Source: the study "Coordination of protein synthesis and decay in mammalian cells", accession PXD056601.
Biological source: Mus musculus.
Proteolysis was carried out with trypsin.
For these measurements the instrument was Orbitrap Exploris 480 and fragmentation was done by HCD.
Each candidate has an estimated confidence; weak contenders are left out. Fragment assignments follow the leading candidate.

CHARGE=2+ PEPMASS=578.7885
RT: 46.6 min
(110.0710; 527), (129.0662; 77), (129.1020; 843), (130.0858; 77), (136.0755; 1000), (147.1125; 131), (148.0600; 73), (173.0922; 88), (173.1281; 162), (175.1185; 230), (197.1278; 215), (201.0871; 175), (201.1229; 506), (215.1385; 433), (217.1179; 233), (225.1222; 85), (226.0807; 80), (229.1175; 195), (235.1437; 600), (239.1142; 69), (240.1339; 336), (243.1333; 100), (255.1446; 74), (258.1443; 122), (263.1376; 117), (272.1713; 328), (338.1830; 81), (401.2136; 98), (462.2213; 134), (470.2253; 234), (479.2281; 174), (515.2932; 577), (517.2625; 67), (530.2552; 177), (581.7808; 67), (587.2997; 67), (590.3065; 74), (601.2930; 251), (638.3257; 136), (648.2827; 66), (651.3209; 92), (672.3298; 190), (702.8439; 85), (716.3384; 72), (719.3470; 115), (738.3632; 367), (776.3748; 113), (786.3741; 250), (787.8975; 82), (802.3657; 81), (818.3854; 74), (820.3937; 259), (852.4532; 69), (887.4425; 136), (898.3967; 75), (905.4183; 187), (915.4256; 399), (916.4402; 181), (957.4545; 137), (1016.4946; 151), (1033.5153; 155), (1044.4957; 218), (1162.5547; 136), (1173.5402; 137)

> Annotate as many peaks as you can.
175.1185: y1
272.1713: y2
401.2136: y3
530.2552: y4
601.2930: y5
672.3298: y6
786.3741: y7
255.1446: y2-NH3
898.3967: y8-NH3
225.1222: b2-NH3

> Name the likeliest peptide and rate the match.
QIENAAEEPR
ID confidence: fairly high, 90%

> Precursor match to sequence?
The expected m/z is 578.7833, making the error +9.0 ppm.

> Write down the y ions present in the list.
y1, y2, y3, y4, y5, y6 and y7.

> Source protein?
Ubiquitin carboxyl-terminal hydrolase 47 (Usp47, Q8BY87), residues 33 to 42.

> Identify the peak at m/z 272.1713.
The peak at m/z 272.1713 is y2: the last 2 residues (PR), charge 1+.